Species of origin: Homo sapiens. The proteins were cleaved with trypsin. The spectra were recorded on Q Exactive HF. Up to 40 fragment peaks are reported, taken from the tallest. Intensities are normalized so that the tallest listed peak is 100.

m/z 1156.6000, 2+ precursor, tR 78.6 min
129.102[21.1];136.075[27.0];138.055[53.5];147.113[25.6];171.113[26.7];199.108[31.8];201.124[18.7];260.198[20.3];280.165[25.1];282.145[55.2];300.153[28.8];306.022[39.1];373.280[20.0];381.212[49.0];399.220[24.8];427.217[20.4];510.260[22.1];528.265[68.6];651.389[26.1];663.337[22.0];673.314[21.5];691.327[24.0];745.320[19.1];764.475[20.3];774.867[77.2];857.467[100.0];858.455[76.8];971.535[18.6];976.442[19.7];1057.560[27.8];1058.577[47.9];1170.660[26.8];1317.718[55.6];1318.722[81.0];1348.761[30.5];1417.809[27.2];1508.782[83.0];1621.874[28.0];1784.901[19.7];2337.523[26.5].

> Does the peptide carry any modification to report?
Yes, the following: carbamidomethylation on C8.

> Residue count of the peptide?
Peptide length = 19 residues.

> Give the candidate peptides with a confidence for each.
TPTVEYIC[+57.0215]TQQNILFMLLK
Reliability: very strong

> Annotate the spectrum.
m/z 147.11: y1
m/z 260.20: y2
m/z 373.28: y3
m/z 651.39: y5
m/z 764.48: y6
m/z 1348.76: y11
m/z 1508.78: y12
m/z 1621.87: y13
m/z 1057.56: y17^2+
m/z 199.11: b2
m/z 300.15: b3
m/z 399.22: b4
m/z 528.27: b5
m/z 691.33: b6
m/z 129.10: y1-H2O
m/z 282.15: b3-H2O
m/z 381.21: b4-H2O
m/z 510.26: b5-H2O
m/z 673.31: b6-H2O
m/z 171.11: a2
m/z 663.34: a6
m/z 201.12: internal-TV
m/z 427.22: internal-PTVE
m/z 136.08: Y immonium